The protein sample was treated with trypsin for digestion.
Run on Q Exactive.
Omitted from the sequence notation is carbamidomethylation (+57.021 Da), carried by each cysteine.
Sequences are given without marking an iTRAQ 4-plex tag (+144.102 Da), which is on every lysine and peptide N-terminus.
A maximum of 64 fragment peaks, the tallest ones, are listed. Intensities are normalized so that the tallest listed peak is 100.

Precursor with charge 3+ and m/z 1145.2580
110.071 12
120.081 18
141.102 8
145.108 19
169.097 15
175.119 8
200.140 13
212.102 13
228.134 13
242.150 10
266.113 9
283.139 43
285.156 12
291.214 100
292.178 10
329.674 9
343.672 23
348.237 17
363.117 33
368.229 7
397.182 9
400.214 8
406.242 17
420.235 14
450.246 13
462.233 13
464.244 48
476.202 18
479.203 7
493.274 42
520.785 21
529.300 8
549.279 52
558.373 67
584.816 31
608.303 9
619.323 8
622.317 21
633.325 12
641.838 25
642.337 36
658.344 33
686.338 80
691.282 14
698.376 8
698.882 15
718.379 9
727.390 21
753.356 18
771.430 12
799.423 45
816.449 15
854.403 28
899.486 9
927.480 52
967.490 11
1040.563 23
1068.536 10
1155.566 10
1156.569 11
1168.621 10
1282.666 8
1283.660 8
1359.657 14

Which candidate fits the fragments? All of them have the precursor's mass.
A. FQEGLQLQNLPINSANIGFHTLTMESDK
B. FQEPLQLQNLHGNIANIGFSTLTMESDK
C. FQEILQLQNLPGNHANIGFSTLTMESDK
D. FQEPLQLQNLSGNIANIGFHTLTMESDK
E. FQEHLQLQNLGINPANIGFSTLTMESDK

The answer is E, FQEHLQLQNLGINPANIGFSTLTMESDK.

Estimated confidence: 99%
Peaks accounted for:
- 291.214: y1
- 406.242: y2
- 493.274: y3
- 622.317: y4
- 753.356: y5
- 854.403: y6
- 967.490: y7
- 1068.536: y8
- 1155.566: y9
- 1359.657: y11
- 292.178: b1
- 420.235: b2
- 549.279: b3
- 686.338: b4
- 343.672: b4 2+
- 799.423: b5
- 400.214: b5 2+
- 927.480: b6
- 464.244: b6 2+
- 1040.563: b7
- 520.785: b7 2+
- 1168.621: b8
- 584.816: b8 2+
- 1282.666: b9
- 641.838: b9 2+
- 698.376: b10 2+
- 633.325: b9-NH3 2+
- 718.379: b11-NH3 2+
- 658.344: a4
- 771.430: a5
- 899.486: a6
- 141.102: int(PA-CO)
- 169.097: int(PA)
- 200.140: int(NL-CO)
- 212.102: int(NP)
- 228.134: int(NL)
- 242.150: int(LQ)
- 283.139: int(NPA)
- 285.156: int(NLG)
- 397.182: int(NPAN)
- 110.071: imm. H
- 120.081: imm. F
- 145.108: whole tag
- 642.337: b9 2+ iso1
- 1156.569: y9 iso1
- 1283.660: b9 iso1